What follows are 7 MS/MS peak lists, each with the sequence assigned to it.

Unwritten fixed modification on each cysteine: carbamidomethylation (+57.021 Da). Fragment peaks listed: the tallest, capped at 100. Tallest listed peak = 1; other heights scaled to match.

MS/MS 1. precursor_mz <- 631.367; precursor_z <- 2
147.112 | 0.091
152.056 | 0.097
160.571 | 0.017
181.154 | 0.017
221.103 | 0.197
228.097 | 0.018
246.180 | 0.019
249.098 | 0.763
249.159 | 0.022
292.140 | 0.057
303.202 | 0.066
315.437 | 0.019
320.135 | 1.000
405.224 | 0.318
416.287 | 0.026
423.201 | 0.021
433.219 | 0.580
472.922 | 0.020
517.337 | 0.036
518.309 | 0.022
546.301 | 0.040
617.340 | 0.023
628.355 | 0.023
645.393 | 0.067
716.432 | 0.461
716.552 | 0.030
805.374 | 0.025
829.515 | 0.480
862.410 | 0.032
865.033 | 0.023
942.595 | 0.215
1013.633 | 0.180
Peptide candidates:
  FRENKIVEVK, highly likely, 85%
Backbone bonds with an ion: 3 of 9
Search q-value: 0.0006
Source protein: DUF4708 domain-containing protein (C04B4.1, Q17619)
Location: 142-151
Residues the ladder does not order: F1-E3, N4-E8
Annotated peaks:
433.219: b3
829.515: y7
405.224: a3
147.112: y1
246.180: y2

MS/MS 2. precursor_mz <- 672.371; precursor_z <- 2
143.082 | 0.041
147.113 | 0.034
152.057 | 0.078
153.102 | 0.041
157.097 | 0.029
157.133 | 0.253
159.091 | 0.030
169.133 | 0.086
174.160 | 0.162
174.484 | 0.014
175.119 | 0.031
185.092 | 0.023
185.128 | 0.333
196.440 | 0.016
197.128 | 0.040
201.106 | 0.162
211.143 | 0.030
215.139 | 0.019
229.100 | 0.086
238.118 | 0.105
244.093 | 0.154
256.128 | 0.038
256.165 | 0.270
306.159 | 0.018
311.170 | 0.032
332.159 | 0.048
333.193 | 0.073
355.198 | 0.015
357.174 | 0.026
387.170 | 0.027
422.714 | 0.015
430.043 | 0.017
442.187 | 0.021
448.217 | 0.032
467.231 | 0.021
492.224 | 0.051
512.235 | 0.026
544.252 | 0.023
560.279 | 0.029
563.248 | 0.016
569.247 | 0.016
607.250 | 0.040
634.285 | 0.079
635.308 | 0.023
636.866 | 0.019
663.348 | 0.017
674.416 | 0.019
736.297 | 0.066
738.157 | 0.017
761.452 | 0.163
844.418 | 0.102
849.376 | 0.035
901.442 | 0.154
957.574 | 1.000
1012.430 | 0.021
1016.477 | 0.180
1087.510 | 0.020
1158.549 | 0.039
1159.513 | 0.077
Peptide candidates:
  ASPMPVSSSIVLR, highly likely, 90%
Backbone bonds with an ion: 5 of 12
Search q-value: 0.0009
Source protein: Golgi-specific brefeldin A-resistance guanine nucleotide exchange factor 1 homolog (gbf-1, G5EGS5)
Location: 597-609
Residues the ladder does not order: A1-P3, P5-V6, S8-L12
Annotated peaks:
957.574: y9
761.452: y7
238.118: b3-H2O
256.128: b3
175.119: y1
387.170: b4
674.416: y6

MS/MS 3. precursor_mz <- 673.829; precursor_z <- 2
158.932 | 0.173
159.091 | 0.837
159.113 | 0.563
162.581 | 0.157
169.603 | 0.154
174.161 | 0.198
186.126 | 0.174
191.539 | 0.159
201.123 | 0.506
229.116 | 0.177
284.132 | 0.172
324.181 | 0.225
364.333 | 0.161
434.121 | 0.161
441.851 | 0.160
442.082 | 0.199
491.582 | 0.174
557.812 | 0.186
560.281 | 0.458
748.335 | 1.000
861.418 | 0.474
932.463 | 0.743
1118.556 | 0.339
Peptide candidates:
  VEWALNEMAQR, highly likely, 90%
Backbone bonds with an ion: 4 of 10
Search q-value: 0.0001
Source protein: HEAT repeat-containing protein 1 homolog (toe-1, Q23495)
Location: 529-539
Residues the ladder does not order: V1-E2, N6-R11
Annotated peaks:
748.335: y6
159.091: imm. W
932.463: y8
201.123: a2
861.418: y7
229.116: b2

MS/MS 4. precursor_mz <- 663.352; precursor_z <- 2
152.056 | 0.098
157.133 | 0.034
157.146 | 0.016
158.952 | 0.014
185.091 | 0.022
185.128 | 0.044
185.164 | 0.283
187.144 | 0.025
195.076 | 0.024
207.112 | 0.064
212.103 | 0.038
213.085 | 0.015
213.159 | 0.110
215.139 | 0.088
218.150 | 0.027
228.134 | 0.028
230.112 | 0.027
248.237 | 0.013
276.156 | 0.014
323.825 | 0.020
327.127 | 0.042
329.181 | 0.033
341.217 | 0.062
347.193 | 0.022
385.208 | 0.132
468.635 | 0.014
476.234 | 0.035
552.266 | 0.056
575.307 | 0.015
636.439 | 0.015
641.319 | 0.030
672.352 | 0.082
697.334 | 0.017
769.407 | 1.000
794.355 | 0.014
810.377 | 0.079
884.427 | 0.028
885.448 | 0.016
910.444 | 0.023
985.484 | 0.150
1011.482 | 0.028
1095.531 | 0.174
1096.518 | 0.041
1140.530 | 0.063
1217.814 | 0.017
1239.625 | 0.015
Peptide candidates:
  IVQTDPPVEEAK, almost certain, 99%
Backbone bonds with an ion: 9 of 11
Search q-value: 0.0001
Source protein: Germline survival defective-1 (gls-1, Q8I4M5)
Location: 285-296
Residues the ladder does not order: I1-V2, A11-K12
Annotated peaks:
769.407: y7
185.164: a2
1095.531: y10-H2O
985.484: y9
385.208: y7++
213.159: b2
672.352: y6
341.217: b3
552.266: int. PPVEE
1096.518: y10-NH3
212.103: int. QT-H2O
476.234: y4
329.181: y3-H2O
228.134: int. VQ
884.427: y8
218.150: y2
230.112: int. QT
185.091: int. DP-CO
347.193: y3
213.085: int. DP
575.307: y5

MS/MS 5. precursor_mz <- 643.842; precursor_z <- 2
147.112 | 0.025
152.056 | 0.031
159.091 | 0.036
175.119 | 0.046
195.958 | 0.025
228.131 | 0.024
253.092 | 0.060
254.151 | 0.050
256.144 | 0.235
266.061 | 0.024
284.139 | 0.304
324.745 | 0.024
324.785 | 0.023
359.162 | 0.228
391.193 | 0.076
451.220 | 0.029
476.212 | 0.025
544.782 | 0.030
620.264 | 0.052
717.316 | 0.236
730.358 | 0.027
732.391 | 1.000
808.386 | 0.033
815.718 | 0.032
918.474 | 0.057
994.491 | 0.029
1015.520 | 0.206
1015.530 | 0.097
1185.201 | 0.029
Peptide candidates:
  GTLPWPPEYVK, highly likely, 90%
Backbone bonds with an ion: 4 of 10
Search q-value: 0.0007
Source protein: Suppressor of presenilin protein 4 (spr-4, O17582)
Location: 381-391
Residues the ladder does not order: G1-L3, P6-V10
Annotated peaks:
732.391: y6
284.139: int. PW
256.144: int. PW-CO
1015.530: y8
918.474: y7
254.151: b3-H2O
159.091: imm. W
451.220: y7-NH3++
147.112: y1

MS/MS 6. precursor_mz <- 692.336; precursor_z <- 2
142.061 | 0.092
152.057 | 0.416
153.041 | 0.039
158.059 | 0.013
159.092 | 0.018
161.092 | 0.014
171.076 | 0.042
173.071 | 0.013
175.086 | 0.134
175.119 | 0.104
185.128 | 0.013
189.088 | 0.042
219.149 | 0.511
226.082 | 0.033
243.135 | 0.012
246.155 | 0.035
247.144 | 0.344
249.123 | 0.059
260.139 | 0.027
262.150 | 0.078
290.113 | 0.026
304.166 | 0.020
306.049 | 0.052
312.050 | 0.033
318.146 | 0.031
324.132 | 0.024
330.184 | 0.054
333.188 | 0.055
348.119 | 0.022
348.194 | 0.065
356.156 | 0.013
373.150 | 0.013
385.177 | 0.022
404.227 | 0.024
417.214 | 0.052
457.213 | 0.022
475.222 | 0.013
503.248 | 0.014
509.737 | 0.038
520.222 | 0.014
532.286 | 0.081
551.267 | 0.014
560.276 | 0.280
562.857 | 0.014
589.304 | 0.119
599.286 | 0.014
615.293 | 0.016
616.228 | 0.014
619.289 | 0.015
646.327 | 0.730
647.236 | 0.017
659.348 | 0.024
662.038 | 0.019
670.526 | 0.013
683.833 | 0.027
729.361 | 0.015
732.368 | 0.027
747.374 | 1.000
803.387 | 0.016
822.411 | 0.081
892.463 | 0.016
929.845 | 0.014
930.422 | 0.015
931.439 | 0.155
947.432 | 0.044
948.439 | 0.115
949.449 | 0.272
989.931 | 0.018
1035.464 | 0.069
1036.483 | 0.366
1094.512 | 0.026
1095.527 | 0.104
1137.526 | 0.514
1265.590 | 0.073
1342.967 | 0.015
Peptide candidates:
  FVNSAEGKSMSAR, highly likely, 85%
Backbone bonds with an ion: 5 of 12
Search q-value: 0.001
Source protein: Ankyrin repeat and LEM domain-containing protein 2 homolog (lem-4, H2KZB2)
Location: 62-74
Residues the ladder does not order: F1-V2, N3-K8, S9-M10
Annotated peaks:
1137.526: y11
219.149: a2
247.144: b2
175.119: y1
333.188: y3
417.214: b8++
246.155: y2
683.833: prec-NH3++
551.267: y5
503.248: y10-H2O++

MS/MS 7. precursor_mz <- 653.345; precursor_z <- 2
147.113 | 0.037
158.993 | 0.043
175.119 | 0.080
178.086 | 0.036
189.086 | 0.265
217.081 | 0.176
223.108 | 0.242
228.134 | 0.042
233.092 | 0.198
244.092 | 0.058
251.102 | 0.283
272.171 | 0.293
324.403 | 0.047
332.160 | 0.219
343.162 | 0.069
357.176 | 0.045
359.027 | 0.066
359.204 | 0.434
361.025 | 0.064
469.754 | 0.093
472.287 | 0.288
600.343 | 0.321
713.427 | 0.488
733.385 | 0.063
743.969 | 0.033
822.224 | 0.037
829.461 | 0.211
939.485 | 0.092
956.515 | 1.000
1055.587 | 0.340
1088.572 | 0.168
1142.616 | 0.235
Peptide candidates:
  YSVQDLQLSPR, almost certain, 99%
Backbone bonds with an ion: 9 of 10
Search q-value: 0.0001
Source protein: Eukaryotic translation initiation factor 3 subunit I (eif-3.I, Q965S8)
Location: 191-201
Residues the ladder does not order: Q4-D5
Annotated peaks:
956.515: y8
713.427: y6
359.204: y3
1055.587: y9
600.343: y5
272.171: y2
472.287: y4
251.102: b2
223.108: a2
1142.616: y10
332.160: b3-H2O
233.092: b2-H2O
469.754: y8-H2O++
939.485: y8-NH3
175.119: y1
343.162: int. VQD
244.092: int. QD
357.176: int. QDL
228.134: int. VQ

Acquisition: The sample analysed here came from Caenorhabditis elegans. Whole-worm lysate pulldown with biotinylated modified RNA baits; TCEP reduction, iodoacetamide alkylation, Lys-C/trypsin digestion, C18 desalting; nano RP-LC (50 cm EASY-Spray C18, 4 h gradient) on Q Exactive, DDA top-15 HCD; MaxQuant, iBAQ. The peptides come from proteins digested with trypsin. Source instrument: Q Exactive. Multiply charged fragments may be listed at their singly charged m/z, since the data were charge-deconvoluted.